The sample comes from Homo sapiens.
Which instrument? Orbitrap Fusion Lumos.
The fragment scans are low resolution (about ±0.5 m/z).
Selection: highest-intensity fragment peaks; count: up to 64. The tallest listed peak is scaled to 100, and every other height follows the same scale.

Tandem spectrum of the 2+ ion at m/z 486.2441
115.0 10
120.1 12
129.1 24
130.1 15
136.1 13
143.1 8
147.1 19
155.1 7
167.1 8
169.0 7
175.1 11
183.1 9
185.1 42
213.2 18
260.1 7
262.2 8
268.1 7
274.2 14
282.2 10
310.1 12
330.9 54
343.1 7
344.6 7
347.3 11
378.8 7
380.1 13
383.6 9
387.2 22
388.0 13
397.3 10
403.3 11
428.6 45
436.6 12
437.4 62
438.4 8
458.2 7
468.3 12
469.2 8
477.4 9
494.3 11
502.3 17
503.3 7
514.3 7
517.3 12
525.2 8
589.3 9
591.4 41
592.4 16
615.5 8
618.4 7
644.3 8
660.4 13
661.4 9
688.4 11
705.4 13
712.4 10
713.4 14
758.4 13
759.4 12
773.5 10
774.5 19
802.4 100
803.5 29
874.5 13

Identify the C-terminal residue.
Residue: lysine (K).

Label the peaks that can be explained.
147.1 [y1 +K], 260.1 [y2 +L], 347.3 [y3 +S], 517.3 [y5 +GL], 618.4 [y6 +T], 705.4 [y7 +S], 712.4 [b7], 129.1 [y1-H2O], 688.4 [y7-NH3], 774.5 [y8-H3PO4], 169.0 [b2-H3PO4], 494.3 [b5-H2O], 437.4 [precursor-H3PO4++], 477.4 [precursor-H2O++]

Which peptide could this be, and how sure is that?
VS(+79.97)STGLSLK
Posterior probability: 95%
Competing matches: -